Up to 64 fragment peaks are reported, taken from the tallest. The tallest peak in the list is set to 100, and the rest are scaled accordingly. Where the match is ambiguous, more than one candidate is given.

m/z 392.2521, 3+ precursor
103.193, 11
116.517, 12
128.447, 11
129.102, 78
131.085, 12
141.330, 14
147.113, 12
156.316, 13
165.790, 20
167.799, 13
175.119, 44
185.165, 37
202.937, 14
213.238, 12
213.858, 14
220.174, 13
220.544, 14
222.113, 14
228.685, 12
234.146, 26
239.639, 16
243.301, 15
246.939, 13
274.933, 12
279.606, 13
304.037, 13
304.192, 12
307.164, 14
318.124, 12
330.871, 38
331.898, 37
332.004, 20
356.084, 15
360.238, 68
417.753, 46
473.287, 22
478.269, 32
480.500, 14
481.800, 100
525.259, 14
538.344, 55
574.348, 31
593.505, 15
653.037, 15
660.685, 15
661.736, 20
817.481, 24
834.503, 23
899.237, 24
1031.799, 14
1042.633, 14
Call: VIKDKFIRR (prob. 0.99)
PTMs: none
Chemical formula: C54H95N17O12
Precursor mass error: -0.1 ppm
Share of listed intensity explained: 38%
Bonds covered: 5 of 8
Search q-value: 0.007
Organism: Homo sapiens
Observed mass: 1173.734 Da
Residues the ladder does not order: K5-R8
Peak identities: {"y7++": 481.800, "y5++": 360.238, "y8++": 538.344, "y6++": 417.753, "y1": 175.119, "a2": 185.165, "y4-NH3": 574.348, "y6-NH3": 817.481, "y6": 834.503, "y7-NH3++": 473.287}

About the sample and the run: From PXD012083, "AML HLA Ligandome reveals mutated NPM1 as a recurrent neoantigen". The sample material stems from Homo sapiens. Sample details: material: peripheral blood mononuclear cells; clinical group: acute myeloid leukemia; extract: HLA-bound peptides (immunoprecipitation). Data were acquired on peptides that had not been treated with a protease. Fragmentation mode: HCD.